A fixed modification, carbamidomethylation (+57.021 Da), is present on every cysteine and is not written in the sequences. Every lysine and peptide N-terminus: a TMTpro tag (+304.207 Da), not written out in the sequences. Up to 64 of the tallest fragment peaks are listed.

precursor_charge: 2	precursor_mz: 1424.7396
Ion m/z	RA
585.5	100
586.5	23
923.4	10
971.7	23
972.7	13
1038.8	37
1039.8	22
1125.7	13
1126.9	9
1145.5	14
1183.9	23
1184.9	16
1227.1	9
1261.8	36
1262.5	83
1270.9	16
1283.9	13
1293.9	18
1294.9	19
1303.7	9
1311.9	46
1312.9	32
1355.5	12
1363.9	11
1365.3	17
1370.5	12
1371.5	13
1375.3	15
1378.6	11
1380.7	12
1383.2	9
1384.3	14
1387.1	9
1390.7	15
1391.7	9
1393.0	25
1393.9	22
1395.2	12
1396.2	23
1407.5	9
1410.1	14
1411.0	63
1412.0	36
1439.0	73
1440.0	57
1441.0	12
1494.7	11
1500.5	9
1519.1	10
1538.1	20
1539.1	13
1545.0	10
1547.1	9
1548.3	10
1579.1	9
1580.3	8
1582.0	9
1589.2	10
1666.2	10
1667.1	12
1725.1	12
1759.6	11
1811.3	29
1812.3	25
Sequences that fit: {"FLQTEDSWVPASPDTGLDPLTVR": "90%"}
Elemental formula: C122[13C]7H199N29[15N]2O41 | Calculated monoisotopic mass: 2847.4615 Da | Error: +1.1 ppm | Share of listed intensity explained: 59% | Backbone bonds with an ion: 8 of 22 | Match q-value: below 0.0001 | Neutral mass: 2847.465 Da
Peak assignments:
mz,ion
585.5,y5
1439.0,y14
1411.0,b9
1440.0,y14 iso1
1311.9,b8
1038.8,b6
1412.0,b9 iso1
1312.9,b8 iso1
1811.3,y17
1812.3,y17 iso1
1393.0,b9-H2O
971.7,y9
1183.9,y11
586.5,y5 iso1
1039.8,b6 iso1
1538.1,y15
1294.9,b8-NH3
1293.9,b8-H2O
1270.9,y12
1184.9,y11 iso1
1283.9,a8
1125.7,b7
972.7,y9 iso1
1539.1,y15 iso1
1579.1,b11
1126.9,b7 iso1
1580.3,b11 iso1

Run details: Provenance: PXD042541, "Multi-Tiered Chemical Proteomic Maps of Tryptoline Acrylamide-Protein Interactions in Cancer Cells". Sample: Homo sapiens. The study maps protein targets of stereochemically defined, alkyne-tagged tryptoline acrylamide electrophiles (stereoprobes) in human cancer cells. It combines protein-directed and cysteine-directed activity-based protein profiling of compound-treated cells. Each run appears to combine several compound treatments in one multiplexed sample. Human cancer cells treated with alkynylated stereoprobes; labelled proteins enriched and analysed by multiplexed chemoproteomic LC-MS/MS on Orbitrap Fusion/Eclipse. Experimental condition: strain: Ramos; material: cells. The enzyme used for digestion was trypsin. Fragmented by CID. MS2 resolution: low (0.5 m/z tolerance).